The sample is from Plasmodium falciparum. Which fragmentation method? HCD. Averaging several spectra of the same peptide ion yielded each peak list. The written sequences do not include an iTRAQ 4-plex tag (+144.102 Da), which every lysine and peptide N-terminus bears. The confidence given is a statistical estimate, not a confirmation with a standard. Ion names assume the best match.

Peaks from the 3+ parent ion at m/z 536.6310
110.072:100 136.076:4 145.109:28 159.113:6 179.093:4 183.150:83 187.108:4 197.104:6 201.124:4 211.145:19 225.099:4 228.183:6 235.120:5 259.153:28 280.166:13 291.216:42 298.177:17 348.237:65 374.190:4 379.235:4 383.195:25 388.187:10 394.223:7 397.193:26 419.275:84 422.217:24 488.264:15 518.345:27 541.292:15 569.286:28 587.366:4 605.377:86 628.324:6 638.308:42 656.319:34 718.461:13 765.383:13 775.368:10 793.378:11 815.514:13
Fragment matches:
- 110.072: imm H
- 136.076: imm Y
- 145.109: whole tag
- 159.113: internal-SV-CO
- 183.150: internal-PI-CO
- 187.108: internal-SV
- 197.104: internal-SH-CO
- 201.124: internal-IS
- 211.145: internal-PI
- 225.099: internal-SH
- 235.120: internal-HP
- 259.153: b1
- 280.166: internal-PIS-H2O
- 291.216: y1
- 298.177: internal-PIS
- 348.237: y2
- 388.187: b5-H2O^2
- 394.223: a2
- 397.193: b5^2
- 419.275: y3
- 422.217: b2
- 518.345: y4
- 541.292: a3
- 569.286: b3
- 587.366: y5-H2O
- 605.377: y5
- 628.324: a4
- 638.308: b4-H2O
- 656.319: b4
- 718.461: y6
- 765.383: a5
- 775.368: b5-H2O
- 793.378: b5
- 815.514: y7
Putative IDs:
1. NYFSHPISVAGK, near certain
PTMs: only the fixed ones | Theoretical neutral mass: 1606.8711 Da | Matched intensity: 94% | Backbone bonds with an ion: 11 of 11 | Protein match: Merozoite surface protein P41 (PF41, Q8I1Y0) | Organism: Plasmodium falciparum | Order not fixed by the main ion series: none